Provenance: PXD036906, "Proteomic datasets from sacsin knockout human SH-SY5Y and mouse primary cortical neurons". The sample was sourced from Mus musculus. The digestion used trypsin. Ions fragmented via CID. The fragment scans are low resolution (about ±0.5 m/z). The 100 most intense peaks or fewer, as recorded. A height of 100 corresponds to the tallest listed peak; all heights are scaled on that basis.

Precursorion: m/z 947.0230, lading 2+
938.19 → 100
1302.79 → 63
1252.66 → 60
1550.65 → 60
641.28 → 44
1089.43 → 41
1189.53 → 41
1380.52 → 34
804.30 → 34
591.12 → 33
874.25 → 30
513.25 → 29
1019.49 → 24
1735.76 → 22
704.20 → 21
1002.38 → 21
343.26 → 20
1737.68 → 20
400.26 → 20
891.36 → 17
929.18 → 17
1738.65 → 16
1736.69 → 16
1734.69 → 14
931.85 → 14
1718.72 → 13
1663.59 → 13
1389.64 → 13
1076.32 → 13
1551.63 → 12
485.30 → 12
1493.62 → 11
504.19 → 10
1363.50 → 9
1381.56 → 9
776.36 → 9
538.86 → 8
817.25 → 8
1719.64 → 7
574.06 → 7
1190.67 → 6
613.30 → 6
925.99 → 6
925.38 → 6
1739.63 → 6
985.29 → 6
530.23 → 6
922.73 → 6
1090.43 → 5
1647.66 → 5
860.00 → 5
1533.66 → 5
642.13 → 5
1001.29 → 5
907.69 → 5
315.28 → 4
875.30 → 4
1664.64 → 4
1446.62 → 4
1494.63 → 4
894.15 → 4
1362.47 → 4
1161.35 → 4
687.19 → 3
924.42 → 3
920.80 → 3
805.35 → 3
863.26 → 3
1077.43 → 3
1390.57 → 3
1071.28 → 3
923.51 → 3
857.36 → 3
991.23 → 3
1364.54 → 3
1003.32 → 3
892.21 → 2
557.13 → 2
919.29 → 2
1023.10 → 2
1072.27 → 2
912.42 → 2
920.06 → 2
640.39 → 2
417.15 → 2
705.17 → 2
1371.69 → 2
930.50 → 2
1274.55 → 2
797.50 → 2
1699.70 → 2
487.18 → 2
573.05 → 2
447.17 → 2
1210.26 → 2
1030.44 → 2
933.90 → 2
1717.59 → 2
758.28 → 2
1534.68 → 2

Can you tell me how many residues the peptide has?
A total of 16 residues.

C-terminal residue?
Arginine (R)

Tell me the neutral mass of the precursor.
The calculation (m/z − 1.00728) × 2 returns 1892.031 Da.

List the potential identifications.
(tmt)-LGLQYSQGLISGSNAR
Confidence: secure

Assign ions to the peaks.
b1 = 343.26, b2 or y8-H2O^2 = 400.26, y4 = 447.17, a3 = 485.30, y5 = 504.19, b3 = 513.25, y6-NH3 = 574.06, y6 = 591.12, a4 = 613.30, b4 = 641.28, b4 13C = 642.13, y7-NH3 = 687.19, y7 = 704.20, y7 13C = 705.17, a5 = 776.36, b5 = 804.30, b5 13C = 805.35, y8 = 817.25, y9-NH3 = 857.36, y9 = 874.25, y9 13C = 875.30, b6 = 891.36, b6 13C = 892.21, precursor-H2O^2 = 938.19, y10-NH3 = 985.29, y10 or b7-NH3 = 1002.38, b7 = 1019.49, b8 = 1076.32, b8 13C = 1077.43, y11 = 1089.43, y11 13C = 1090.43, b9 = 1189.53, b9 13C = 1190.67, y12 = 1252.66, b10 = 1302.79, y13-H2O = 1362.47, y13-NH3 = 1363.50, y13-NH3 13C = 1364.54, b11-H2O = 1371.69, y13 = 1380.52, y13 13C = 1381.56, b11 = 1389.64, b11 13C = 1390.57, b12 = 1446.62, y14 = 1493.62, y14 13C = 1494.63, y15 = 1550.65, y15 13C = 1551.63, b14 = 1647.66, b15 = 1718.72, b15 13C = 1719.64

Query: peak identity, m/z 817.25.
At m/z 817.25: y8, corresponding to the last 8 residues (LISGSNAR), charge 1+.

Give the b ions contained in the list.
b1, b3, b4, b5, b6, b7, b8, b9, b10, b11, b12, b14 and b15.

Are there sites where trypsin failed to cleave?
Missed sites: 0.